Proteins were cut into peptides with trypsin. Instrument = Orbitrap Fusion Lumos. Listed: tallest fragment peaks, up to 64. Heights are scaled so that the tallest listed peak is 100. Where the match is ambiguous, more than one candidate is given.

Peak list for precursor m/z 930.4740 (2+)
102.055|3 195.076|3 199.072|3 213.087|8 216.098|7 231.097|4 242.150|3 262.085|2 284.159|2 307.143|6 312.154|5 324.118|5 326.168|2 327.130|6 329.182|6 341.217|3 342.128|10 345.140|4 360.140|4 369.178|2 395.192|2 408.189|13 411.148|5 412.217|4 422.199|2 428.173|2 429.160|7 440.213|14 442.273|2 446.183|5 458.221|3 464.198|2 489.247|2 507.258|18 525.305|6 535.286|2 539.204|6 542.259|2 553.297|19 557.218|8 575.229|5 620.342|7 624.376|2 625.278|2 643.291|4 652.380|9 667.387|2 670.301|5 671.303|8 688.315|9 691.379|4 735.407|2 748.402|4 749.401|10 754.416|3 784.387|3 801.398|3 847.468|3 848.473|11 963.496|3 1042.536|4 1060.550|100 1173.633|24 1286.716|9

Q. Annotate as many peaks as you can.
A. y2 (307.14) | y3 (408.19) | y4 (507.26) | y5 (620.34) | y6 (691.38) | y7 (748.40) | y8 (847.47) | b2 (231.10) | b3 (360.14) | b5 (575.23) | b6 (688.32) | b7 (801.40) | y4-H2O (489.25) | b2-H2O (213.09) | b3-H2O (342.13) | b4-H2O (429.16) | b5-H2O (557.22) | b6-H2O (670.30) | a1 (102.06) | internal-GAI (242.15) | internal-PDV (312.15) | internal-LPD (326.17) | internal-ESQ-H2O (327.13) | internal-SQL (329.18) | internal-VGAI (341.22) | internal-ESQ (345.14) | internal-PDVG (369.18) | internal-PDVGA (440.21) | internal-ESQL (458.22) | internal-PDVGAI (553.30)

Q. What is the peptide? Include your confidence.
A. ETESQLLPDVGAIVTC(+57.02)K
Match confidence: very high

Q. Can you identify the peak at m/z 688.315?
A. You are looking at b6 at m/z 688.315, which corresponds to the first 6 residues (ETESQL), charge 1+.

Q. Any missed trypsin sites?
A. The peptide contains none.

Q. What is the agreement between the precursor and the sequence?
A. The expected m/z is 930.4746, making the error -0.6 ppm.